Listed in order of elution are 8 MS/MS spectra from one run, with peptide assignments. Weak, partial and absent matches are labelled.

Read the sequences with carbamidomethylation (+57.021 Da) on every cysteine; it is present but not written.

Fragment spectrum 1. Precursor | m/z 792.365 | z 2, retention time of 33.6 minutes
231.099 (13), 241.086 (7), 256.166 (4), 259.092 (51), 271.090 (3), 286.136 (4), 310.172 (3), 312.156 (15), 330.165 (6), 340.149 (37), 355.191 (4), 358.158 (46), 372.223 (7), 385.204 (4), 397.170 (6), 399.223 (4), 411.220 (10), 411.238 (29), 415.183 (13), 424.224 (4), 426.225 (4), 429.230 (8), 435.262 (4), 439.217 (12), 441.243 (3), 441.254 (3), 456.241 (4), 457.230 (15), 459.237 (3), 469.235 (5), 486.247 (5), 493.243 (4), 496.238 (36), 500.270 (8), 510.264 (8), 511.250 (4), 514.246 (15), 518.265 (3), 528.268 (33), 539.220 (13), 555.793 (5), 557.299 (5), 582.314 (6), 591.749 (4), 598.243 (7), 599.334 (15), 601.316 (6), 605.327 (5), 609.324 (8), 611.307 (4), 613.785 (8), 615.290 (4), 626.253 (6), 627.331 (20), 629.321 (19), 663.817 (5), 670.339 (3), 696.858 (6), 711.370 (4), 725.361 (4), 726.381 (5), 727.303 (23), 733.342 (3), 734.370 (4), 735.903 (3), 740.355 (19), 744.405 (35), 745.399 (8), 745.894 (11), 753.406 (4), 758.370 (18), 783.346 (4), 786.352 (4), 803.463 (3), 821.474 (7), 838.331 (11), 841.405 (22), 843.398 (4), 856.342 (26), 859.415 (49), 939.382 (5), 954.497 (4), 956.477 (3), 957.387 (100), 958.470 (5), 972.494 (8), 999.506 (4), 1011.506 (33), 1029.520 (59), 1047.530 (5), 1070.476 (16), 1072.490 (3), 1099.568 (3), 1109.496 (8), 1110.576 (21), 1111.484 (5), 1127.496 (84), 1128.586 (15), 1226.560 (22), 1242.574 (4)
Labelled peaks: 372.223 = y(3), 539.220 = y(4), 626.253 = y(5), 727.303 = y(6), 856.342 = y(7), 957.387 = y(8), 1070.476 = y(9), 1127.496 = y(10), 1226.560 = y(11), 613.785 = y(11) 2+, 259.092 = b(2), 358.158 = b(3), 457.230 = b(4), 514.246 = b(5), 627.331 = b(6), 958.470 = b(9), 355.191 = y(3)-NH3, 441.243 = y(4)-H3PO4, 629.321 = y(6)-H3PO4, 758.370 = y(7)-H3PO4, 838.331 = y(7)-H2O, 859.415 = y(8)-H3PO4, 939.382 = y(8)-H2O, 972.494 = y(9)-H3PO4, 1029.520 = y(10)-H3PO4, 1109.496 = y(10)-H2O, 1128.586 = y(11)-H3PO4, 340.149 = b(3)-H2O, 439.217 = b(4)-H2O, 496.238 = b(5)-H2O, 609.324 = b(6)-H2O, 1242.574 = b(12)-H3PO4, 231.099 = a(2), 330.165 = a(3), 429.230 = a(4), 599.334 = a(6), 783.346 = parent-H2O 2+, 256.166 = internal-VVG, 385.204 = internal-EVVG
Candidate: EEVVGLTETSS[Phospho]QPK, good, 95%
Calculated monoisotopic mass: 1582.7127 Da
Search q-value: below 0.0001

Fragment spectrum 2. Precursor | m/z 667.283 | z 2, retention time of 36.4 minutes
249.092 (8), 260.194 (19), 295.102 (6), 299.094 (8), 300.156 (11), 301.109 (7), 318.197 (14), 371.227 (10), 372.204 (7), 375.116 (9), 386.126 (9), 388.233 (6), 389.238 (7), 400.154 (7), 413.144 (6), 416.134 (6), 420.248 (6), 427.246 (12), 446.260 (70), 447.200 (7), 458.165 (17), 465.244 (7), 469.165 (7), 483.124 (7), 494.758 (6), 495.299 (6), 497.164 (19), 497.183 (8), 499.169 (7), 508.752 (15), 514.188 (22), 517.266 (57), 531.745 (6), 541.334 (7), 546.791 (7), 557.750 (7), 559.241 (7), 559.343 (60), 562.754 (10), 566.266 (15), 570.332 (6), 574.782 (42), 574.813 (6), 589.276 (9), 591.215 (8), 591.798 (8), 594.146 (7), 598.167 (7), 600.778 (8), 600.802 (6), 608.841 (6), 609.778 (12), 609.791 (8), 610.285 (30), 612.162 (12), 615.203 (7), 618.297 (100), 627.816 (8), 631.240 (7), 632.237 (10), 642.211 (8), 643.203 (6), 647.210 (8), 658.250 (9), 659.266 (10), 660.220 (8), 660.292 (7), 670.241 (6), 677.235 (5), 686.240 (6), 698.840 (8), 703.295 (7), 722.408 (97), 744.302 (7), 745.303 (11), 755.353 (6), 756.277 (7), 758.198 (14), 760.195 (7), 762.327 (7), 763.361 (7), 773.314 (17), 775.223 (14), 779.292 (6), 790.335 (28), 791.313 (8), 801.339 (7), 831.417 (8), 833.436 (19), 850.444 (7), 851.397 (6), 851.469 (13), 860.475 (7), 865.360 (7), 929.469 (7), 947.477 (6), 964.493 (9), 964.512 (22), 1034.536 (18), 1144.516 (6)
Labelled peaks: 260.194 = y(2), 389.238 = y(3), 446.260 = y(4), 559.343 = y(5), 722.408 = y(6), 964.512 = y(8), 566.266 = y(9) 2+, 612.162 = b(5), 775.223 = b(6), 371.227 = y(3)-H2O, 541.334 = y(5)-H2O, 833.436 = y(7)-NH3, 947.477 = y(8)-NH3, 517.266 = y(9)-H3PO4 2+, 557.750 = y(9)-NH3 2+, 574.782 = y(10)-H3PO4 2+, 386.126 = b(4)-H3PO4, 514.188 = b(5)-H3PO4, 594.146 = b(5)-H2O, 758.198 = b(6)-NH3, 790.335 = b(7)-H3PO4, 618.297 = parent-H3PO4 2+, 300.156 = internal-IGE
Candidate: SDS[Phospho]NQYIGELK, good, 90%; else S[Phospho]DSNQYIGELK, speculative, 5%
Calculated monoisotopic mass: 1332.5599 Da

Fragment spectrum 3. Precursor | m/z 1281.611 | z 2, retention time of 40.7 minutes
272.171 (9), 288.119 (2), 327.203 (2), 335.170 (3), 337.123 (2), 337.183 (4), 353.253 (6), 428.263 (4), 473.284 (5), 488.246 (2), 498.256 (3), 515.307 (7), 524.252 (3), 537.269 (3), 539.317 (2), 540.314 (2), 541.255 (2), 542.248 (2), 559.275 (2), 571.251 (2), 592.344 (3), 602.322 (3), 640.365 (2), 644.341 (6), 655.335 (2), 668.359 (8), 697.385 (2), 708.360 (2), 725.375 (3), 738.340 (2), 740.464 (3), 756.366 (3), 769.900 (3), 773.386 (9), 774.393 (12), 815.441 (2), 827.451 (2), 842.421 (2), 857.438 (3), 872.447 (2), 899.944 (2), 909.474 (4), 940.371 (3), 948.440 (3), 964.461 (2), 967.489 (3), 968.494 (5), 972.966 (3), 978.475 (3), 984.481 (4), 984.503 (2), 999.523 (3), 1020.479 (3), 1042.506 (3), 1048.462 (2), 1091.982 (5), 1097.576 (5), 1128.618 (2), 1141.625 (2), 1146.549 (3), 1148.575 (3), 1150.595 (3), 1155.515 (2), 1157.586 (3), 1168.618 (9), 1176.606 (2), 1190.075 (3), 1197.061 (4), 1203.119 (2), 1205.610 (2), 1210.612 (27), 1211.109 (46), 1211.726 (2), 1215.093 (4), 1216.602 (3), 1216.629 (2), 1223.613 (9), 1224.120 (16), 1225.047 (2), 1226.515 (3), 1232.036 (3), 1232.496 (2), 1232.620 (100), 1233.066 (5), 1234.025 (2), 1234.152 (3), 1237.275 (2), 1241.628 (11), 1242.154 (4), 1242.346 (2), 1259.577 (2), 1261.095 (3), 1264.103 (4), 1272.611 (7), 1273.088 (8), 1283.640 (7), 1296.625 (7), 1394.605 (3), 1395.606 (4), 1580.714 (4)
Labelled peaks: 272.171 = y(2), 515.307 = y(4), 644.341 = y(5), 773.386 = y(6), 940.371 = y(7), 1226.515 = y(10), 1394.605 = y(12), 539.317 = b(6), 668.359 = b(7), 725.375 = b(8), 984.503 = b(11), 1097.576 = b(12), 1168.618 = b(13), 756.366 = y(6)-NH3, 842.421 = y(7)-H3PO4, 1296.625 = y(12)-H3PO4, 1042.506 = y(21)-H3PO4 2+, 909.474 = b(10)-H2O, 1150.595 = b(13)-H2O, 640.365 = a(7), 697.385 = a(8), 1232.620 = parent-H3PO4 2+, 1272.611 = parent-H2O 2+, 1273.088 = parent-NH3 2+, 288.119 = internal-SAE, 498.256 = internal-PLSAE, 1395.606 = y(12) M+1
Candidate: LGPLSAEGTTGLAPAGQTS[Phospho]EESRPR, good, 85%; else LGPLSAEGTTGLAPAGQT[Phospho]SEESRPR, speculative, 15%
Calculated monoisotopic mass: 2561.2123 Da
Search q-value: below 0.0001

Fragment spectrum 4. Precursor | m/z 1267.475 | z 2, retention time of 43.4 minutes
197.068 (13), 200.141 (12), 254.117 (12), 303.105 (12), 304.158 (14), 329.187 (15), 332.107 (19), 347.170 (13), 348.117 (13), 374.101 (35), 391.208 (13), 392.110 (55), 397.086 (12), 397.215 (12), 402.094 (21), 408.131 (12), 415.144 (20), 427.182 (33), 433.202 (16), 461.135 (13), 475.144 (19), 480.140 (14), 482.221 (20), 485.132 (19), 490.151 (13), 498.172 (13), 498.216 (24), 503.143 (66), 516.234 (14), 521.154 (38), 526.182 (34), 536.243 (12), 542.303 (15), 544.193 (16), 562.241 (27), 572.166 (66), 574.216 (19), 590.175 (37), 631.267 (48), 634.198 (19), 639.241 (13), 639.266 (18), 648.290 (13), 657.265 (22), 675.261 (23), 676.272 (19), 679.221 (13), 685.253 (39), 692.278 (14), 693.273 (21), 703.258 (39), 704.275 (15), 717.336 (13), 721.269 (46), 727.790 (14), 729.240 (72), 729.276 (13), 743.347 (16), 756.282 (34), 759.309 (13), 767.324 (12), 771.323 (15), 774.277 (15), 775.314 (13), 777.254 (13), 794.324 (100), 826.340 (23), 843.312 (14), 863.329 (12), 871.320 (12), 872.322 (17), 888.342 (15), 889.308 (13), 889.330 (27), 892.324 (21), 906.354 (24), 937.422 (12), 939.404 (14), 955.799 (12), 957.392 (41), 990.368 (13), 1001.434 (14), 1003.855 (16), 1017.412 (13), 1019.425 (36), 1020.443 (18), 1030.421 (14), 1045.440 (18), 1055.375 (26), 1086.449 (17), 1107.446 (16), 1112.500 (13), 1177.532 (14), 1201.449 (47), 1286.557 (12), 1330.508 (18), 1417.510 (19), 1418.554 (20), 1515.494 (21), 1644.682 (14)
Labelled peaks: 304.158 = y(2), 433.202 = y(3), 562.241 = y(4), 729.240 = y(5), 892.324 = y(6), 1055.375 = y(7), 1515.494 = y(11), 392.110 = b(3), 521.154 = b(4), 721.269 = b(6), 906.354 = b(8), 1019.425 = b(9), 631.267 = y(5)-H3PO4, 794.324 = y(6)-H3PO4, 957.392 = y(7)-H3PO4, 1086.449 = y(8)-H3PO4, 1201.449 = y(9)-H3PO4, 1330.508 = y(10)-H3PO4, 1417.510 = y(11)-H3PO4, 1644.682 = y(13)-H3PO4, 863.329 = y(13)-NH3 2+, 374.101 = b(3)-H2O, 503.143 = b(4)-H2O, 590.175 = b(5)-H2O, 657.265 = b(6)-CH4SO, 703.258 = b(6)-H2O, 888.342 = b(8)-H2O, 889.330 = b(8)-NH3, 1001.434 = b(9)-H2O, 693.273 = a(6), 332.107 = internal-DES
Candidate: EM[Oxidation]DESLANLSEDEYYS[Phospho]EEER, firm, 99%
Calculated monoisotopic mass: 2532.9364 Da
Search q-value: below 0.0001

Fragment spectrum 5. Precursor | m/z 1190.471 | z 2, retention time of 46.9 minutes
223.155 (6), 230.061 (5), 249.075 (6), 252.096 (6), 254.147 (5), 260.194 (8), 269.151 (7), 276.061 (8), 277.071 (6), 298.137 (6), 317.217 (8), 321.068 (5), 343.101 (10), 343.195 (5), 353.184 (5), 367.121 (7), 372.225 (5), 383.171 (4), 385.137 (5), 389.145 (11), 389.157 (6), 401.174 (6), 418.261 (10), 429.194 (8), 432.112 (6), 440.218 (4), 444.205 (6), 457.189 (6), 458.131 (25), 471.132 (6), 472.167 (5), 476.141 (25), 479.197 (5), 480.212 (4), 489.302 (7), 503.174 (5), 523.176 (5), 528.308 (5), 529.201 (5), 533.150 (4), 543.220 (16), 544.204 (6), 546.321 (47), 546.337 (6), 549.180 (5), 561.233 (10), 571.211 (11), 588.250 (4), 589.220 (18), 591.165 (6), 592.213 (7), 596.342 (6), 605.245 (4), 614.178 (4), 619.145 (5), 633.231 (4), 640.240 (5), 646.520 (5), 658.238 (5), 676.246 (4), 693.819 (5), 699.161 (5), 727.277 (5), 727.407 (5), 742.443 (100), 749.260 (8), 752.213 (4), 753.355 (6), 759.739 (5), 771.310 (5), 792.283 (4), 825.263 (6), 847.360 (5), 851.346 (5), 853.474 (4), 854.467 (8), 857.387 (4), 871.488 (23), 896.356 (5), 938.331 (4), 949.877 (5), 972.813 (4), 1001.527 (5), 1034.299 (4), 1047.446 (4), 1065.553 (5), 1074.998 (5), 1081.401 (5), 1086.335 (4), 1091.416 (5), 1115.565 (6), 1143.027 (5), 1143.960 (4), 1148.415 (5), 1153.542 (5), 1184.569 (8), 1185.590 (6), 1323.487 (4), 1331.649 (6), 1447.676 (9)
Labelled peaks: 260.194 = y(2), 317.217 = y(3), 418.261 = y(4), 489.302 = y(5), 546.321 = y(6), 742.443 = y(8), 871.488 = y(9), 1115.565 = y(11), 896.356 = y(16) 2+, 476.141 = b(4), 589.220 = b(5), 749.260 = b(6), 528.308 = y(6)-H2O, 853.474 = y(9)-H2O, 854.467 = y(9)-NH3, 1184.569 = y(12)-H3PO4, 1331.649 = y(13)-H3PO4, 847.360 = y(16)-H3PO4 2+, 343.101 = b(3)-H2O, 458.131 = b(4)-H2O, 571.211 = b(5)-H2O, 561.233 = a(5), 254.147 = internal-PVG, 276.061 = internal-CD, 343.195 = internal-ATGI, 389.145 = internal-CDL, 549.180 = internal-CDLC
Candidate: EACDLCSDFS[Phospho]DEEPVGATGIK, good, 90%; else EACDLCS[Phospho]DFSDEEPVGATGIK, speculative, 10%
Calculated monoisotopic mass: 2378.9284 Da
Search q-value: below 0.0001

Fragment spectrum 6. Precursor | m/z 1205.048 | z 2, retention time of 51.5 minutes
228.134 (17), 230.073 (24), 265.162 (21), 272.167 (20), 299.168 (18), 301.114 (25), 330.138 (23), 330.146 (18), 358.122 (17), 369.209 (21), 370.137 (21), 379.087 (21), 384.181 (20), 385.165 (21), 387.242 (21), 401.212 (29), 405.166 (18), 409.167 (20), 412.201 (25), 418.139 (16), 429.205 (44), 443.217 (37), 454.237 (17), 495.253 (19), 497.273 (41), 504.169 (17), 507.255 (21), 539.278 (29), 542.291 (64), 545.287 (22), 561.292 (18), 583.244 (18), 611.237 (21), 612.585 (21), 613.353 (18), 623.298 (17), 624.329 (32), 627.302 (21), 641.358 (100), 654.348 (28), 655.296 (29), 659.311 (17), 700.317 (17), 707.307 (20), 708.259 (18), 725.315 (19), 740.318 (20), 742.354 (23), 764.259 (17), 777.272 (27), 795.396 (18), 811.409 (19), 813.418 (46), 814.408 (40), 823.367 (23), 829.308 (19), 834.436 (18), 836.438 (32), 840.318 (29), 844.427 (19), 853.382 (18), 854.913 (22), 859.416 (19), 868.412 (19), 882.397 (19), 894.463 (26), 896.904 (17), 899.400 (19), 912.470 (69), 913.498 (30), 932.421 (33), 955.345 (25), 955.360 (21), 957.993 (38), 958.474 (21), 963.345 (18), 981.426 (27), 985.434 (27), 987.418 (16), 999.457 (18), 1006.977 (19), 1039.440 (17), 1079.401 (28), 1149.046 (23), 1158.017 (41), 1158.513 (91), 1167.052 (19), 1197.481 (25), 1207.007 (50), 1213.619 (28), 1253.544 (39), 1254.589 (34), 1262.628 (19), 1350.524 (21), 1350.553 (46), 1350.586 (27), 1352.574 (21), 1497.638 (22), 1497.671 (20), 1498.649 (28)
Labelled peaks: 272.167 = y(2), 840.318 = y(7), 955.345 = y(8), 1350.553 = y(12), 1497.638 = y(13), 542.291 = b(5), 641.358 = b(6), 813.418 = b(8), 912.470 = b(9), 1213.619 = b(12), 742.354 = y(7)-H3PO4, 985.434 = y(9)-H3PO4, 700.317 = y(13)-H3PO4 2+, 740.318 = y(13)-H2O 2+, 624.329 = b(6)-NH3, 795.396 = b(8)-H2O, 894.463 = b(9)-H2O, 299.168 = internal-GIQ, 301.114 = internal-GQD, 330.138 = internal-SQN, 429.205 = internal-VSQN, 1498.649 = y(13) M+1
Candidate: IVSQNVGDVFPGIQDSGQDT[Phospho]PR, good, 85%; else IVSQNVGDVFPGIQDS[Phospho]GQDTPR, speculative, 5%
Calculated monoisotopic mass: 2408.1009 Da

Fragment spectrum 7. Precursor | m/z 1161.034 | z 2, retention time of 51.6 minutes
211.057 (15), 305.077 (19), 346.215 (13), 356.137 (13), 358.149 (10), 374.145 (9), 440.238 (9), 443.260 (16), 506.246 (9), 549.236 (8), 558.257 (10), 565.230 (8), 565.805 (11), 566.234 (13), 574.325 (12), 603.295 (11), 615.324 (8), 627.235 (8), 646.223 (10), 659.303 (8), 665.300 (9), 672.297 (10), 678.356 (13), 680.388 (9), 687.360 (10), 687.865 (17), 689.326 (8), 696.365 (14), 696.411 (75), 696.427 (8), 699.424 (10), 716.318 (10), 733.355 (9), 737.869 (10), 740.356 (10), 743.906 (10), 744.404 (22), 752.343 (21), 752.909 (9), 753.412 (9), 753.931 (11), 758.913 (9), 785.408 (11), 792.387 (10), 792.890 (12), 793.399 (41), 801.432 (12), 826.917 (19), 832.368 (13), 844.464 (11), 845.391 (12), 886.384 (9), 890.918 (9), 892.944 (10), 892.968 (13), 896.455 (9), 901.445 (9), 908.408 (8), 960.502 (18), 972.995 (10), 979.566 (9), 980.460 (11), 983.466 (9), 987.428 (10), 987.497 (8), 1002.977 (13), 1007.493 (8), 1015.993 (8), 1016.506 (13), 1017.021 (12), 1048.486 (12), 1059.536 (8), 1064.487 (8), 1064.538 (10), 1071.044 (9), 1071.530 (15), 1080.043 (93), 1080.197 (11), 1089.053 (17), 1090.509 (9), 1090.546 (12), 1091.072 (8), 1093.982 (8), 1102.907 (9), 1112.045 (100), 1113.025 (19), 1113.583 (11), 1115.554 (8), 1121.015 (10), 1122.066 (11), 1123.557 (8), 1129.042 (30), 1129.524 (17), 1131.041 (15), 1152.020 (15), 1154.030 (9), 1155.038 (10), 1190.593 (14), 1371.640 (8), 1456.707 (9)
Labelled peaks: 443.260 = y(5), 696.411 = y(7), 792.890 = y(14) 2+, 305.077 = b(2), 565.230 = b(4), 845.391 = y(8)-H2O, 574.325 = y(11)-H3PO4 2+, 687.360 = y(13)-H3PO4 2+, 743.906 = y(14)-H3PO4 2+, 801.432 = y(15)-H3PO4 2+, 558.257 = b(5)-CH4SO, 832.368 = b(7)-H2O, 890.918 = b(15)-H3PO4 2+, 1112.045 = parent-H3PO4 2+, 1152.020 = parent-H2O 2+
Candidate: [Acetyl]-M[Oxidation]DLFGDLPEPERS[Phospho]PRPAAGK, good, 90%
Calculated monoisotopic mass: 2320.0559 Da
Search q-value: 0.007

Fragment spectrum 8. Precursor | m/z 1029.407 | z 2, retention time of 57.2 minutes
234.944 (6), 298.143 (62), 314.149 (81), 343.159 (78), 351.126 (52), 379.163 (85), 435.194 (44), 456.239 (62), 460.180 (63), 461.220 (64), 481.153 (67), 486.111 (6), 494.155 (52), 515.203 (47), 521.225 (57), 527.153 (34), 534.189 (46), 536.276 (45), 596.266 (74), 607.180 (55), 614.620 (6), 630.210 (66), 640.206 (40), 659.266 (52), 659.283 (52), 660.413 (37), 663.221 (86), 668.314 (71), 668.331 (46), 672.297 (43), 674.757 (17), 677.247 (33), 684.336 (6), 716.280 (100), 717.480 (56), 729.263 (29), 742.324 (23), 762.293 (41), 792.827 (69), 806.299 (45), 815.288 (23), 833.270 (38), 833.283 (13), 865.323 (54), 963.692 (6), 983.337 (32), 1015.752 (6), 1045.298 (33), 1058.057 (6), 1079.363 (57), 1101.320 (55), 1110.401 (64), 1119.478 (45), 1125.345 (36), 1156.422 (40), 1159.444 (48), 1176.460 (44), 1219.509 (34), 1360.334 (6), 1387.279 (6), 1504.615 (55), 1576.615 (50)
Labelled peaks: 672.297 = y(5), 456.239 = b(4), 668.331 = b(6), 1219.509 = b(11), 1504.615 = y(13)-H3PO4, 536.276 = b(5)-NH3
Candidate: DILNPDSSM[Oxidation]ETS[Phospho]PDFFF, fair, 80%; else none of these, speculative, 20%

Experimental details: Sample: Homo sapiens. Enzyme: trypsin. Note that the instrument was autoflex.